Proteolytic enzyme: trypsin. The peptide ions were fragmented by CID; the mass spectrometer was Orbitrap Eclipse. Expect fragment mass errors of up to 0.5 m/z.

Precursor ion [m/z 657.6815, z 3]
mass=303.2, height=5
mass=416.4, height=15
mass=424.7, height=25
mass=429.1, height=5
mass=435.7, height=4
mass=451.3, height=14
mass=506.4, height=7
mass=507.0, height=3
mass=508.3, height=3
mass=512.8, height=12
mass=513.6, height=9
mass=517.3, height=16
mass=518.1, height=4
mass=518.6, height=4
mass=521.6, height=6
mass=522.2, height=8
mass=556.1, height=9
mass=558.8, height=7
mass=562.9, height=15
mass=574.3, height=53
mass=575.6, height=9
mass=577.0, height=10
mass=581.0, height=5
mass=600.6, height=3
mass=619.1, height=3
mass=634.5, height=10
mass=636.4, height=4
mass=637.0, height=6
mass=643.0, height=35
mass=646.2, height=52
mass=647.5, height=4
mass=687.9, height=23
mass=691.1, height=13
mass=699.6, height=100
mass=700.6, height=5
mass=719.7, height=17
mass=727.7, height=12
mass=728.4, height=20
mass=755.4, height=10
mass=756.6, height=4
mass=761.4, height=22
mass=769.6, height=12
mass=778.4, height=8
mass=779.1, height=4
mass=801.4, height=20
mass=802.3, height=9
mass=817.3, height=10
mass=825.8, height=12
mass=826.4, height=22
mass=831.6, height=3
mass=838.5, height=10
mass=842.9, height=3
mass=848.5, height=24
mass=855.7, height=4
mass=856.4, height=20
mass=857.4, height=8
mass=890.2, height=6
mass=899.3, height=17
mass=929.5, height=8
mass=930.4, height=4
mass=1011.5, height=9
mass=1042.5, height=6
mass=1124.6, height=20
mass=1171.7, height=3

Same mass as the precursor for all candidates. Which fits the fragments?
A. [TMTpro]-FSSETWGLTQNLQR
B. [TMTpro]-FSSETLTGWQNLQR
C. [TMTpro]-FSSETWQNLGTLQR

Option C: [TMTpro]-FSSETWQNLGTLQR. Match counts for b and y ions: 7 for A, 6 for B and 11 for C.

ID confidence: 99%
Interpreted peaks:
m/z 699.6: b9++
m/z 574.3: y5
m/z 643.0: b8++
m/z 801.4: y7
m/z 856.4: b5
m/z 899.3: b13++
m/z 517.3: y4
m/z 769.6: b11-H2O++
m/z 727.7: b10++
m/z 838.5: b5-H2O
m/z 755.4: b4
m/z 802.3: y7 M+1
m/z 778.4: b11++
m/z 929.5: y8
m/z 857.4: b5 M+1
m/z 1042.5: b6
m/z 303.2: y2
m/z 930.4: y8 M+1
m/z 756.6: b4 M+1